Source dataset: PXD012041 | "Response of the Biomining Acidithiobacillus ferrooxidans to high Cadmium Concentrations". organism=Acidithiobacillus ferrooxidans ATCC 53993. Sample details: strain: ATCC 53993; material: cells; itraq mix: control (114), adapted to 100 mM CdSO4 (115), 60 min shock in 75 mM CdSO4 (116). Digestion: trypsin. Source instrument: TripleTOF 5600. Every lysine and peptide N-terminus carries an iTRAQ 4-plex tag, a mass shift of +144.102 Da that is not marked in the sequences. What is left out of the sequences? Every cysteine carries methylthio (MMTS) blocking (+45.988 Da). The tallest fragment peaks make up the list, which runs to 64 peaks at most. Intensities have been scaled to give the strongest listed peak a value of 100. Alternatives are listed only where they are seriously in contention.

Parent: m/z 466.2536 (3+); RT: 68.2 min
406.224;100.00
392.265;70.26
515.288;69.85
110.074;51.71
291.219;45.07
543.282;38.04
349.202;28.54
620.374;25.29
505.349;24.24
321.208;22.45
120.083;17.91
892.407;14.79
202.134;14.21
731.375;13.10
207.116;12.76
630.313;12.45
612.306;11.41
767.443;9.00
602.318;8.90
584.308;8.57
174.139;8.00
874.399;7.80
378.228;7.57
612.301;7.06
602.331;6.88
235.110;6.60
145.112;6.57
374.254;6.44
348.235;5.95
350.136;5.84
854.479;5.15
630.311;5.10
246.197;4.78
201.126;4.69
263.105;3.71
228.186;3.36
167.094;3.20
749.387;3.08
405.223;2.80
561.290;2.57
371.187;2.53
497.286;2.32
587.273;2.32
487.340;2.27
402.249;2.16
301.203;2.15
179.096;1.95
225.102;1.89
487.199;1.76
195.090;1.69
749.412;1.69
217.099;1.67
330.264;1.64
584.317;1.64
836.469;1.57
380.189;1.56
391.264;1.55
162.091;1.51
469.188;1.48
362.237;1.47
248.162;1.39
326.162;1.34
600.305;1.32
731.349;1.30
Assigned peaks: 291.219 is y1 +K | 392.265 is y2 +T | 505.349 is y3 +I | 620.374 is y4 +D | 767.443 is y5 +F | 854.479 is y6 +S | 202.134 is b1 +G | 349.202 is b2 +F | 406.224 is b3 +G | 543.282 is b4 +H | 630.311 is b5 +S | 892.407 is b7 +FD | 374.254 is y2-H2O | 487.340 is y3-H2O | 836.469 is y6-H2O | 612.301 is b5-H2O | 380.189 is b6-H2O++ | 874.399 is b7-H2O | 174.139 is a1 | 321.208 is a2 | 378.228 is a3 | 515.288 is a4 | 602.318 is a5 | 167.094 is internal GH-CO | 195.090 is internal GH | 207.116 is internal SF-CO | 217.099 is internal SF-H2O | 235.110 is internal SF | 263.105 is internal FD | 350.136 is internal SFD | 487.199 is internal HSFD | 110.074 is imm(H) | 120.083 is imm(F)
What it could be:
* GFGHSFDITK, 99%
Modified residues: only the fixed ones
Elemental formula: C59[13C]6H97N15[15N]2O17
Calculated mass: 1395.7390 Da
Error: -0.0 ppm
Bonds covered: 9 of 9
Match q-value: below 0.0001
Observed mass: 1395.739 Da
Order taken from the database: none